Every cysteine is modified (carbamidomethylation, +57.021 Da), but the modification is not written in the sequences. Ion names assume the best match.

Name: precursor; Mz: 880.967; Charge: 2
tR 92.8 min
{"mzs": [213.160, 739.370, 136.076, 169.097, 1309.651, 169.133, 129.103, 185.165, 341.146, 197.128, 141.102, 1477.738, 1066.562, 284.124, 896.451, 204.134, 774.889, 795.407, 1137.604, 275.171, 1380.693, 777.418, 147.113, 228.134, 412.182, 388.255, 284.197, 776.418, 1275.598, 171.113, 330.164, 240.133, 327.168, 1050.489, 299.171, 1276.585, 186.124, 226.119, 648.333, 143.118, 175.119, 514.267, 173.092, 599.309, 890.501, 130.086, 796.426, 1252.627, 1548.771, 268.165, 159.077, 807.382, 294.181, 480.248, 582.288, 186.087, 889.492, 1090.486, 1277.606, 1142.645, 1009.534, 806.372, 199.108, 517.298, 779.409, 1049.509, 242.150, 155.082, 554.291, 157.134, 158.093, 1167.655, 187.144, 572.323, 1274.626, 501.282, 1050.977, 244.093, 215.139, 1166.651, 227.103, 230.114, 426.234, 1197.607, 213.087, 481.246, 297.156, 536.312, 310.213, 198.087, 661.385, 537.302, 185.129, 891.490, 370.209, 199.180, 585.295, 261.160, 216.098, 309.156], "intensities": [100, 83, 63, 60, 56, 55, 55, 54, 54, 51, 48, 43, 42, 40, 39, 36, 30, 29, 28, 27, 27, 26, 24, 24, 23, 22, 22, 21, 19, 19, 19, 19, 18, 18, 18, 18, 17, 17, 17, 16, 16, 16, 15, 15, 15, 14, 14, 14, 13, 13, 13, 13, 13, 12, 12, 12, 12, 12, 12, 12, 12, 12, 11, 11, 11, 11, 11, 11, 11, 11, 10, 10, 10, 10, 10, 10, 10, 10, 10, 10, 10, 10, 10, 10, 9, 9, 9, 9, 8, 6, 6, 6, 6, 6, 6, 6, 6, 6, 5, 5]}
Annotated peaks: {"147.113": "y1 +K", "204.134": "y2 +G", "275.171": "y3 +A", "388.255": "y4 +L", "517.298": "y5 +E", "648.333": "y6 +M", "795.407": "y7 +F", "896.451": "y8 +T", "1009.534": "y9 +L", "1066.562": "y10 +G", "1137.604": "y11 +A", "1252.627": "y12 +D", "1309.651": "y13 +G", "1380.693": "y14 +A", "1477.738": "y15 +P", "739.370": "y15++", "1548.771": "y16 +A", "774.889": "y16++", "213.160": "b2 +VL", "284.197": "b3 +A", "129.103": "y1-H2O", "130.086": "y1-NH3", "186.124": "y2-H2O", "185.165": "a2", "226.119": "int. PAG", "240.133": "int. APA", "242.150": "int. AGL", "244.093": "int. AGD", "297.156": "int. APAG", "341.146": "int. PAGD", "412.182": "int. PAGDA"}
Best hit: VLAPAGDAGLTFMELAGK
ID confidence: high
Modified residues: none; Formula: C79H129N19O24S; Explained intensity: 47%; Backbone bonds with an ion: 16 of 17; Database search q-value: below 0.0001; From protein: Phytanoyl-CoA dioxygenase (MXAN_4531, Q1D3S4); Protein positions: 167-184; Taxon: Myxococcus xanthus; Order not shown by the fragments: V1-L2

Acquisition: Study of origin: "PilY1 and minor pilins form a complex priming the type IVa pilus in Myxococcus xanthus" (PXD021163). The sample is from Myxococcus xanthus DK 1622. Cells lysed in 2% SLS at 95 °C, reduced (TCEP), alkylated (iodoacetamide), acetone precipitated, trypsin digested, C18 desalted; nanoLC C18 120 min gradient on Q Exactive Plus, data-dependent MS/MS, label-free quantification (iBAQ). Conditions of this sample: strain: DK1622 derivative. Peptides were produced with trypsin as the protease.